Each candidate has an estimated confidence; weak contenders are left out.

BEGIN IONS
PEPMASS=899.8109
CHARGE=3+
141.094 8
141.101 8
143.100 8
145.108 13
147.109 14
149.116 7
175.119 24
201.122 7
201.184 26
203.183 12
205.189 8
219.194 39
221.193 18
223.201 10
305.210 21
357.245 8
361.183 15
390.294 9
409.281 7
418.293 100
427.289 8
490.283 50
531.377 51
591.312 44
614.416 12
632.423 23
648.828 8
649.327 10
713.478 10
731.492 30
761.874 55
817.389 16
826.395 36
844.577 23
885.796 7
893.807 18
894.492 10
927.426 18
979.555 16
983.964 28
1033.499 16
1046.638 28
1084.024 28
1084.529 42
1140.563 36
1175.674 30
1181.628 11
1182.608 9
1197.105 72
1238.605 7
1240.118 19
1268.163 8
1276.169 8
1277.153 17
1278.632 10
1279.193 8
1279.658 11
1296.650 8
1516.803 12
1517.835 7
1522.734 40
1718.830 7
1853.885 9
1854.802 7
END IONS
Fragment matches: 418.293 b1+ | 761.874 y10++ | 531.377 b2+ | 490.283 y5++ | 591.312 y7++ | 1084.529 y16++ M+1 | 1522.734 y10+ | 1140.563 y17++ | 826.395 y11++ | 731.492 b4+ | 1175.674 b8+ | 1046.638 b7+ | 1084.024 y16++ | 983.964 y14++ | 175.119 y1+ | 844.577 b5+ | 632.423 b3+ | 305.210 whole tag | 927.426 y13++ | 893.807 p-H2O+++ | 1033.499 y15++ | 817.389 y11-H2O++ | 979.555 y5+ | 361.183 y3+ | 614.416 b3-H2O+ | 1516.803 b11+ | 1181.628 y7+ | 713.478 b4-H2O+ | 649.327 y8++ M+1 | 1278.632 y8-H2O+ | 390.294 a1+ | 648.828 y8++ | 1296.650 y8+ | 427.289 int(ITVL) | 201.122 int(TV) | 1718.830 b13+
First choice: (itraq8)-LITVLSDEPEDSDWK(itraq8)GER
Match confidence: 0.99
Runners-up: none close
Theoretical neutral mass: 2696.4118 Da | Precursor error: -0.4 ppm | Matched intensity: 70% | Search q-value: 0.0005 | Protein: cytochrome-b5 reductase (PTTT1_LOCUS42549, A0A8J9TCR6) | Taxon: Phaeodactylum tricornutum

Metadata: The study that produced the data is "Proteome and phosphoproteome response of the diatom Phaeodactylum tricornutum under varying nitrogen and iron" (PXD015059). The sample was taken from Phaeodactylum tricornutum. Experimental condition: material: cells. Proteins were digested with trypsin. Instrument | LTQ Orbitrap Velos.